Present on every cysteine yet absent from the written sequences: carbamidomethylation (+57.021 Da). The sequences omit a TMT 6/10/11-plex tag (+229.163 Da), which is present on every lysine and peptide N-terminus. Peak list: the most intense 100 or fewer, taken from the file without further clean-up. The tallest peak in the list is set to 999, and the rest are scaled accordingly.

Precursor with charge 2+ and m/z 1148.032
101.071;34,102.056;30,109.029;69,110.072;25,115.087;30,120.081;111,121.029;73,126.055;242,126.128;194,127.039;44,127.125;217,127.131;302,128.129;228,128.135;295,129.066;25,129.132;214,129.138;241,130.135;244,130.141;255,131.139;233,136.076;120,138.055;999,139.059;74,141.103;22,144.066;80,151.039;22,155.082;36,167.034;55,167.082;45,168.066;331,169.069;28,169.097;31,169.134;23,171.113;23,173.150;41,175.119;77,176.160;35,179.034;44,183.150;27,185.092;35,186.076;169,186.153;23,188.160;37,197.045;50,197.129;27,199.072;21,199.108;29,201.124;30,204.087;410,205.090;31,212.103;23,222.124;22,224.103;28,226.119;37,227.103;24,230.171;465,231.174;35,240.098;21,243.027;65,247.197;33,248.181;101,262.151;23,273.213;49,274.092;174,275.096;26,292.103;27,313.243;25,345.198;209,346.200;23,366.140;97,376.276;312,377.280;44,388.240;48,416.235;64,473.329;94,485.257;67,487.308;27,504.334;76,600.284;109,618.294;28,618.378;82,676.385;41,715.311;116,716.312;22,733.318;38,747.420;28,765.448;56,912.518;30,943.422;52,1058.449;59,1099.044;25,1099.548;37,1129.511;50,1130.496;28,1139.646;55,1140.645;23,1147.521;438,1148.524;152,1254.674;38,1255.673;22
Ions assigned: 101.071 is imm. Q, 120.081 is imm. F, 126.128 is tag reporter, 127.125 is tag reporter, 127.131 is tag reporter, 128.129 is tag reporter, 128.135 is tag reporter, 129.132 is tag reporter, 129.138 is tag reporter, 130.135 is tag reporter, 130.141 is tag reporter, 131.139 is tag reporter, 230.171 is whole tag, 231.174 is whole tag iso1, 345.198 is b1+, 346.200 is b1+ iso1, 376.276 is y1+, 377.280 is y1+ iso1, 388.240 is a2+, 416.235 is b2+, 485.257 is b3-H3PO4+, 487.308 is y2-NH3+, 504.334 is y2+, 600.284 is b4-H3PO4+, 618.378 is y3+, 715.311 is b5-H3PO4+, 716.312 is b5-H3PO4+ iso1, 765.448 is y4+, 912.518 is y5+, 943.422 is b7-H3PO4+, 1058.449 is b8-H3PO4+, 1099.044 is p-H3PO4++, 1099.548 is p-H3PO4++ iso1, 1139.646 is y7+, 1140.645 is y7+ iso1, 1254.674 is y8+, 1255.673 is y8+ iso1
Shortlist: {"DAS[Phospho]DDLDDLNFFNQK": 0.99}
Modifications: phosphorylation on S3
Calculated mass: 2294.0510 Da
Explained intensity: 47%
Backbone bonds with an ion: 9 of 14
Protein: Eukaryotic translation initiation factor 2 subunit 2 (EIF2S2, P20042)
Location: 65-79
Organism: Homo sapiens
Order taken from the database: S3-D7, L9-N10

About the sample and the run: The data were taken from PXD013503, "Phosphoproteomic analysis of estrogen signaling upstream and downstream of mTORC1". The biological source of the sample is Homo sapiens. Cells digested with trypsin, TMT-labelled, phosphopeptide-enriched and fractionated; LC-MS/MS on a Q Exactive. Sample conditions: strain: MCF-7; material: cells; mixed conditions: estrogen; estrogen plus rapamycin. Recorded on Q Exactive.